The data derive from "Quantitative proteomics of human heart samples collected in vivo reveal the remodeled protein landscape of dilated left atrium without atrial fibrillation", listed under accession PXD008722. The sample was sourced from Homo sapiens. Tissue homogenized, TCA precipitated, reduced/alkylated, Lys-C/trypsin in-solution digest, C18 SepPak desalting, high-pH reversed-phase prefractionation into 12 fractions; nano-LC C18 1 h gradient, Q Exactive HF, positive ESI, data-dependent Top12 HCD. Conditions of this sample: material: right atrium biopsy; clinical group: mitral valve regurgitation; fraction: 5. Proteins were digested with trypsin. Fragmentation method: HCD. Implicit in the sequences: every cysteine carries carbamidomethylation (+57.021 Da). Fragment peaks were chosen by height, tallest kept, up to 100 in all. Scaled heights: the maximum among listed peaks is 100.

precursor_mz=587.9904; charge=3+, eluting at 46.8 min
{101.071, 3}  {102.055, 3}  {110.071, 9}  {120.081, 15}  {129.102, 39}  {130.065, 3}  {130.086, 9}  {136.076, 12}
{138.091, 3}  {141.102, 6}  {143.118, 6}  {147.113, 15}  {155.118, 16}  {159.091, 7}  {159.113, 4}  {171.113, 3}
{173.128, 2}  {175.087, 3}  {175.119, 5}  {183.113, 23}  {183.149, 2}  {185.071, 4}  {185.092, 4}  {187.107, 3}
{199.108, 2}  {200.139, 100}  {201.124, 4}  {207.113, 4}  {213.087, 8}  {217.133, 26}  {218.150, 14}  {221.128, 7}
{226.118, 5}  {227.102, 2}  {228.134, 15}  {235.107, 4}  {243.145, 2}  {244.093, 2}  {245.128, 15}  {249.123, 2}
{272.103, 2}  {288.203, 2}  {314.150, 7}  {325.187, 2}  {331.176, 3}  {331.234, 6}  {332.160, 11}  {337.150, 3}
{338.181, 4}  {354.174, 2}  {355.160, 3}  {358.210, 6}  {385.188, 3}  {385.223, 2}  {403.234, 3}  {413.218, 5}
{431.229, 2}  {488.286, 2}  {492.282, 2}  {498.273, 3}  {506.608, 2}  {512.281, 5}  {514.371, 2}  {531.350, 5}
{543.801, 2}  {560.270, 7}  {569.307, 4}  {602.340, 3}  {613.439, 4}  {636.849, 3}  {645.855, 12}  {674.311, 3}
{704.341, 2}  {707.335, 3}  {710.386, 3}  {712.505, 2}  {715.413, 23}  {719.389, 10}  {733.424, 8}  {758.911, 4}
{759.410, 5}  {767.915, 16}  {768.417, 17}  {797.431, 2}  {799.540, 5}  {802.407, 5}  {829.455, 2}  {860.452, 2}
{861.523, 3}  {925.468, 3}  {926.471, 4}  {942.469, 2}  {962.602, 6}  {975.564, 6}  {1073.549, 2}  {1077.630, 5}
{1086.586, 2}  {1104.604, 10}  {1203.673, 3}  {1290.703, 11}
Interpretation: NLPFSVENKW[Oxidation]SLLAK (confidence 90%)
Formula: C82H128N20O23; Calculated mass: 1760.9461 Da; Intensity explained: 69%; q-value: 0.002; Observed mass: 1760.949 Da; Order taken from the database: N1-L2, S11-L12
What each peak is:
200.139: a2
129.102: y1-H2O
217.133: internal PF-CO
715.413: y6-H2O
768.417: y13++ isotope
767.915: y13++
120.081: imm F
245.128: internal PF
147.113: y1
228.134: b2
218.150: y2
645.855: y11++
332.160: internal PFS
1290.703: y11
719.389: y12++
1104.604: y9
130.086: y1-NH3
733.424: y6
159.091: imm W
314.150: internal PFS-H2O
560.270: internal PFSVE
358.210: y6-H2O++
975.564: y8
331.234: y3
531.350: y5
759.410: y13-NH3++
512.281: y13+++
235.107: internal FS
201.124: y2-NH3
207.113: internal FS-CO
159.113: internal SV-CO
758.911: y13-H2O++
861.523: y7
102.055: imm E
1203.673: y10
331.176: internal KW[Oxidation]
674.311: internal PFSVEN
636.849: y11-H2O++
710.386: y12-H2O++
187.107: internal SV
602.340: y10++
431.229: internal PFSV
243.145: internal NK
1086.586: y9-H2O
325.187: b3
543.801: y9-H2O++
488.286: y8++
244.093: internal EN